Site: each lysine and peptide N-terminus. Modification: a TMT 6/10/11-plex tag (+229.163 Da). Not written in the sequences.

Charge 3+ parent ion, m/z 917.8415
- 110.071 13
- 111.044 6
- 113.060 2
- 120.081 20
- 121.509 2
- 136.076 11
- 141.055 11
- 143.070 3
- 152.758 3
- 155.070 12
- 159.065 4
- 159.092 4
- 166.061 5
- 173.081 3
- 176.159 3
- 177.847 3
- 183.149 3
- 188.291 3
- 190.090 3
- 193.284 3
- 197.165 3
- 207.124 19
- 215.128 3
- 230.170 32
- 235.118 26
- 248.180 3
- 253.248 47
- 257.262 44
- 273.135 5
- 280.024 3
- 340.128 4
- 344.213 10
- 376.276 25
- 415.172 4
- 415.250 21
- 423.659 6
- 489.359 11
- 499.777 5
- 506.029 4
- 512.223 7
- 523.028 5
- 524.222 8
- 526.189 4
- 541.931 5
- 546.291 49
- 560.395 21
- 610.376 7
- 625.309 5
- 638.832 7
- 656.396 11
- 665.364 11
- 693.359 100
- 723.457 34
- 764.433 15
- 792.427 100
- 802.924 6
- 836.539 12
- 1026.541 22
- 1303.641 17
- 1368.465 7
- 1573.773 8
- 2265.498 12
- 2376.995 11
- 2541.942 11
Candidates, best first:
* NAMFVPHYNLNANSIIYALK	99%
Monoisotopic mass: 2750.4984 Da | Explained intensity: 66% | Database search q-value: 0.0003
Peak labels: 792.43 is b5, 693.36 is b4, 546.29 is b3, 723.46 is y4, 230.17 is cleaved tag, 235.12 is internal PH, 376.28 is y1, 1026.54 is b7, 415.25 is b2, 560.40 is y3, 120.08 is immonium F, 207.12 is internal PH-CO, 1303.64 is b9, 764.43 is a5, 110.07 is immonium H, 836.54 is y5, 665.36 is a4, 489.36 is y2, 136.08 is immonium Y, 344.21 is b1, 512.22 is internal PHYN, 625.31 is internal PHYNL, 415.17 is internal HYN

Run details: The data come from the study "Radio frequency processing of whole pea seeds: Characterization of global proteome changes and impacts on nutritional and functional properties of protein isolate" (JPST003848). Taxonomy: Lathyrus oleraceus subsp. oleraceus. Experimental condition: material: seed protein isolate. The proteins had been digested by trypsin. Analysis was carried out on Q Exactive.